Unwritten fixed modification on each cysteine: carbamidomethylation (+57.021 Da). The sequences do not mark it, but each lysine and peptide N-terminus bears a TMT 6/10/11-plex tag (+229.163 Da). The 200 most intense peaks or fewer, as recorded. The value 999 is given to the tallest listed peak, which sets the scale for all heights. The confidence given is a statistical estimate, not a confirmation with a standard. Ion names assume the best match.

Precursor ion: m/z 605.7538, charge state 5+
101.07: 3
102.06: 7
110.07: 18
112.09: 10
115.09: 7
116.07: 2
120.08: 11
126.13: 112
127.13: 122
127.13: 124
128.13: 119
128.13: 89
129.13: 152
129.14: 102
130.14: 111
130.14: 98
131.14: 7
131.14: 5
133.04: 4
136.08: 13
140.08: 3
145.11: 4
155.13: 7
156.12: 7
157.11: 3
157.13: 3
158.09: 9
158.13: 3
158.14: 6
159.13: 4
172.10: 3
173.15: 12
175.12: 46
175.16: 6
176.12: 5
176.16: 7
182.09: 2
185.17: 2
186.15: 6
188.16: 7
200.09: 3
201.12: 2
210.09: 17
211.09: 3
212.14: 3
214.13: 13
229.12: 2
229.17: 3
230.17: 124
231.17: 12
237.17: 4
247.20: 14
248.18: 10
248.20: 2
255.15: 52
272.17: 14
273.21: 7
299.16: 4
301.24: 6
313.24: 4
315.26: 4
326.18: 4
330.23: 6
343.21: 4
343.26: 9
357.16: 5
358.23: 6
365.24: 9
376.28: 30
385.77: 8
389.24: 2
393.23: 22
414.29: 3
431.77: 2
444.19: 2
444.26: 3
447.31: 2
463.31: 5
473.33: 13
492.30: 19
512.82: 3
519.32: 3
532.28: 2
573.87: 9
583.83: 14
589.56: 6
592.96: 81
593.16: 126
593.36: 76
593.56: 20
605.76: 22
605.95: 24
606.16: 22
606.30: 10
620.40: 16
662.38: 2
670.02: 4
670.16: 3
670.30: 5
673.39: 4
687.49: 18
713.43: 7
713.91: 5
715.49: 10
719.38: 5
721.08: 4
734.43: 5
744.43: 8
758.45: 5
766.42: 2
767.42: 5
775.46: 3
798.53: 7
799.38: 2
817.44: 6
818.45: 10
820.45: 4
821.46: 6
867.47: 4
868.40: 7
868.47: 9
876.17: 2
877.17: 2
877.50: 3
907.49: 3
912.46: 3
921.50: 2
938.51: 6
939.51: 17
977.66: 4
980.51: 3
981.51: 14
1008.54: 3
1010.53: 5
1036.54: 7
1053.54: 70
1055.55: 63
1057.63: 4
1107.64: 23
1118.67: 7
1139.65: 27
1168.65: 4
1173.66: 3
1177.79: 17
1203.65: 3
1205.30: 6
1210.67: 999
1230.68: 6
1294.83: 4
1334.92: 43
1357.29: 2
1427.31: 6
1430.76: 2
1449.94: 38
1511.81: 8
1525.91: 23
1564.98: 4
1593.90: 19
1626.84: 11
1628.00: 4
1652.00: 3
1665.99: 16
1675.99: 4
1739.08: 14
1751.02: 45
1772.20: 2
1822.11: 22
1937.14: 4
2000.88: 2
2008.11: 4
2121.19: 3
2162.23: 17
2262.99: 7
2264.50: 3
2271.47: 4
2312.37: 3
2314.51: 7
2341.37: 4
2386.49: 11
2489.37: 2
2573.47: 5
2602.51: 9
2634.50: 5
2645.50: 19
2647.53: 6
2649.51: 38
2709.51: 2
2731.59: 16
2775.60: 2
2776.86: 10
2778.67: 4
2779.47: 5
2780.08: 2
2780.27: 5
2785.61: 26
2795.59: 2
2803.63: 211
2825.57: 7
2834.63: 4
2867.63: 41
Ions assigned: 376.28 y1 +K, 620.40 y3 +PF, 977.66 y4 +K, 1334.92 y5 +K, 1449.94 y6 +D, 1564.98 y7 +D, 1652.00 y8 +S, 1822.11 y10 +GL, 1937.14 y11 +D, 358.23 b1 +Q, 715.49 b2 +K, 431.77 b3²⁺ +M[Oxidation], 1203.65 b6 +PED, 798.53 b3-CH4SO, 1139.65 b6-CH4SO, 1511.81 b10-CH4SO, 1626.84 b11-CH4SO, 2341.37 b13-CH4SO, 330.23 a1, 687.49 a2, 592.96 prec-CH4SO⁵⁺, 605.76 prec⁵⁺, 101.07 imm Q, 102.06 imm E, 120.08 imm F, 230.17 whole tag, 126.13 reporter, 127.13 reporter, 127.13 reporter, 128.13 reporter, 128.13 reporter, 129.13 reporter, 129.14 reporter, 130.14 reporter, 130.14 reporter, 131.14 reporter, 131.14 reporter, 231.17 whole tag iso1, 593.16 prec-CH4SO⁵⁺ iso1, 593.36 prec-CH4SO⁵⁺ iso2, 593.56 prec-CH4SO⁵⁺ iso3, 605.95 prec⁵⁺ iso1, 606.16 prec⁵⁺ iso2
First choice: QKM[Oxidation]PEDGLSDDKKPFK
Probability correct: 0.90
Mods: oxidation on M3; Formula: C121[13C]20H231N26[15N]5O38S; Monoisotopic mass: 3023.7340 Da; Share of listed intensity explained: 42%; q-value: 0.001

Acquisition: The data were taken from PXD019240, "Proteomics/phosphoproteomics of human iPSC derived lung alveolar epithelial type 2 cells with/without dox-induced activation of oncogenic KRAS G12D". Organism of origin: Homo sapiens. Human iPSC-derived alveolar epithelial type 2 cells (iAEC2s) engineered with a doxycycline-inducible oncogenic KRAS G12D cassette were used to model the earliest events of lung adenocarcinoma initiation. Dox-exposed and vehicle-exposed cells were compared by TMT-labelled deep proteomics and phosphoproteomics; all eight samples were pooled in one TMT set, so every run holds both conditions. Sample conditions: strain: iPSC line with NKX2-1 GFP and SFTPC tdTomato reporters; material: iPSC-derived alveolar epithelial type 2 cells; genotype: doxycycline-inducible KRAS G12D in AAVS1; extract: whole proteome; tmt mix: doxycycline vs vehicle. Digestion was done with trypsin. Instrument used: Q Exactive HF-X. Note that fragments of known charge are reported as if singly charged.